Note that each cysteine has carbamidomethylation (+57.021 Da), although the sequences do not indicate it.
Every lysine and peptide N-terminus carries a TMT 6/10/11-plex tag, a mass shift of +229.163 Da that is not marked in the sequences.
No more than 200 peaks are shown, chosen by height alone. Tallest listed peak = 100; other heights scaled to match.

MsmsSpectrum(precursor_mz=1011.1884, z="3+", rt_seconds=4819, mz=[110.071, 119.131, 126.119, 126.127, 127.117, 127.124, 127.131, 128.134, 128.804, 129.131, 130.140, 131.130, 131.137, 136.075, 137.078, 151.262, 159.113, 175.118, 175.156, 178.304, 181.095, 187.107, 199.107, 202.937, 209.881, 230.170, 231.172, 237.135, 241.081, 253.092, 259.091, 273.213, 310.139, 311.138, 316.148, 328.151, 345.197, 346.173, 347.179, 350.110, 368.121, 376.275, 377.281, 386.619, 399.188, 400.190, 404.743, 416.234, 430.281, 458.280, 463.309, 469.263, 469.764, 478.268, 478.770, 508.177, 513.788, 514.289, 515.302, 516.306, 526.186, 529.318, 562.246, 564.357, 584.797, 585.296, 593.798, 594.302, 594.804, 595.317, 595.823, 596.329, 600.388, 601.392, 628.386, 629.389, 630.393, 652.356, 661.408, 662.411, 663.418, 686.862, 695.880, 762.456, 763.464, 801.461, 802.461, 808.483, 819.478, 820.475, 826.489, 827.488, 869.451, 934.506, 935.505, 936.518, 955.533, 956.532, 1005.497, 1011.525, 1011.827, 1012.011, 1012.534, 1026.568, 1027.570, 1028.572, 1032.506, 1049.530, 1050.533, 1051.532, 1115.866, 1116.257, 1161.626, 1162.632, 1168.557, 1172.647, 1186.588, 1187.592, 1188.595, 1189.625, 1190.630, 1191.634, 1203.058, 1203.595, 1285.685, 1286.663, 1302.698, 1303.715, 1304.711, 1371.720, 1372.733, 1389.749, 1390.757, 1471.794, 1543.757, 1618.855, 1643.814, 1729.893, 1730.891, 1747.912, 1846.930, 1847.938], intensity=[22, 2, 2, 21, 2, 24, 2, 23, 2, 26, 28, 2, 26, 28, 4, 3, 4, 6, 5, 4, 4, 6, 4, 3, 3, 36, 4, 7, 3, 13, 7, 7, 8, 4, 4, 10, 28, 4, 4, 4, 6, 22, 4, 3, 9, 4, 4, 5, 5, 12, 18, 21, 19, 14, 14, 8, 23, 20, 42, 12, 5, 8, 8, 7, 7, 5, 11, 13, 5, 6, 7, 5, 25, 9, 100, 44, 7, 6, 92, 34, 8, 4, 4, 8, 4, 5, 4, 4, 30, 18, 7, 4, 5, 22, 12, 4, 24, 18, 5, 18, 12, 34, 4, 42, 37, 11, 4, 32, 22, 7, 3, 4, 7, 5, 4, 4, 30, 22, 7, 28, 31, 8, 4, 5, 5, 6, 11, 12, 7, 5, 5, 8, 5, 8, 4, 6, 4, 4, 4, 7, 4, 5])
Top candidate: DLGLPTEAYISVEEVHDDGTPTSK
Probability: 99%
Competing matches: none found
Mods: only the fixed ones
Error: -0.2 ppm
Matched intensity: 76%
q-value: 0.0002
Observed mass: 3030.543 Da
Peaks accounted for: imm(H) at 110.07 | reporter ion at 126.12 | reporter ion at 126.13 | reporter ion at 127.12 | reporter ion at 127.13 | reporter ion at 128.13 | reporter ion at 129.13 | reporter ion at 130.14 | reporter ion at 131.13 | reporter ion at 131.14 | imm(Y) at 136.08 | imm(Y) isotope at 137.08 | internal SV-28 at 159.11 | internal PT-18 at 181.10 | internal SV at 187.11 | internal PT at 199.11 | tag ion at 230.17 | tag ion isotope at 231.17 | internal VH at 237.14 | internal EE-18 at 241.08 | internal HD at 253.09 | internal EE at 259.09 | internal PTE-18 at 310.14 | internal SVE at 316.15 | internal PTE at 328.15 | b1 at 345.20 | internal HDD at 368.12 | y1 at 376.28 | y1 isotope at 377.28 | internal PTEA at 399.19 | internal PTEA isotope at 400.19 | a2 at 430.28 | b2 at 458.28 | y2 at 463.31 | b3 at 515.30 | b3 isotope at 516.31 | internal PTEAY at 562.25 | y3 at 564.36 | y9-18^2+ at 584.80 | y9-18^2+ isotope at 585.30 | y9^2+ at 593.80 | y9^2+ isotope at 594.30 | y9^2+ 2nd isotope at 594.80 | a4 at 600.39 | a4 isotope at 601.39 | b4 at 628.39 | b4 isotope at 629.39 | b4 2nd isotope at 630.39 | y4 at 661.41 | y4 isotope at 662.41 | y4 2nd isotope at 663.42 | y5 at 762.46 | y5 isotope at 763.46 | y6-18 at 801.46 | y6-18 isotope at 802.46 | b6-18 at 808.48 | y6 at 819.48 | y6 isotope at 820.48 | b6 at 826.49 | b6 isotope at 827.49 | y7 at 934.51 | y7 isotope at 935.51 | b7 at 955.53 | b7 isotope at 956.53 | b8 at 1026.57 | b8 isotope at 1027.57 | b8 2nd isotope at 1028.57 | y8-17 at 1032.51 | y8 at 1049.53 | y8 isotope at 1050.53 | y8 2nd isotope at 1051.53 | y9 at 1186.59 | y9 isotope at 1187.59 | y9 2nd isotope at 1188.60 | b9 at 1189.63 | b9 isotope at 1190.63 | b9 2nd isotope at 1191.63 | b10 at 1302.70 | b11-18 at 1371.72 | b11-18 isotope at 1372.73 | b11 at 1389.75 | b11 isotope at 1390.76 | y12 at 1543.76

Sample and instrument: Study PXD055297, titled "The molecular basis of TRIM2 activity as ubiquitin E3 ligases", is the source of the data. Organisms in this study: Homo sapiens and Mus musculus. Experimental condition: method: TMT isobaric labelling, high pH reversed-phase fractionation, nanoLC-MS/MS DDA; fraction: fraction 10. Peptides were generated by digestion with trypsin. Acquired with HCD fragmentation.